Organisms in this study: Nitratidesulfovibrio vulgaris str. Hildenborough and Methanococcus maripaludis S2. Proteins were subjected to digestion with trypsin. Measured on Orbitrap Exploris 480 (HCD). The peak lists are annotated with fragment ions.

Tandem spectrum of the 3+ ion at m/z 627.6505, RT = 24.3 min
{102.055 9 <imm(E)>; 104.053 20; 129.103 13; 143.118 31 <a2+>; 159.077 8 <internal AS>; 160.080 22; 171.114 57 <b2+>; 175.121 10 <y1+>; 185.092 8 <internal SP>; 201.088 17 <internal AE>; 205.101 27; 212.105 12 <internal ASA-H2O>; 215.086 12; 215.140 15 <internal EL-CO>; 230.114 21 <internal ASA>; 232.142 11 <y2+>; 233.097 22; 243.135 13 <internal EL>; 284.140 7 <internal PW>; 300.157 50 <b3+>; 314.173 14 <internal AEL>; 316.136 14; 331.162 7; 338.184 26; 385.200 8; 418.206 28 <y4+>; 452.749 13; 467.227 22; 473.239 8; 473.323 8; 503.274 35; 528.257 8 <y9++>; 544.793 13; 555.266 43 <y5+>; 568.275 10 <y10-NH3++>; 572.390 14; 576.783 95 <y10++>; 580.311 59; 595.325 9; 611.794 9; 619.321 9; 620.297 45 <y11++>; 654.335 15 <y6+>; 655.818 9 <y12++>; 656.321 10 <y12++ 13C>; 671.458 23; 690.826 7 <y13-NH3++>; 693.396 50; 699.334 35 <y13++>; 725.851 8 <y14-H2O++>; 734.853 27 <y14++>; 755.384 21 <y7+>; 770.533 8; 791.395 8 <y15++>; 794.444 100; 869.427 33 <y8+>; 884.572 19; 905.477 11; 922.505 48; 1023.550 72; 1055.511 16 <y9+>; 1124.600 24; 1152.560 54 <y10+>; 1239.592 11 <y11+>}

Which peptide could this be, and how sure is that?
VAELASASPWNTVHGEGR [99%]
Likely also present: MTTQTIIEYR (2+, m/z 628.32): 233.097: b2+, 338.184: y2+, 467.227: y3+, 580.311: y4+, 693.396: y5+, 794.444: y6+, 922.505: y7+, 1023.550: y8+, 1124.600: y9+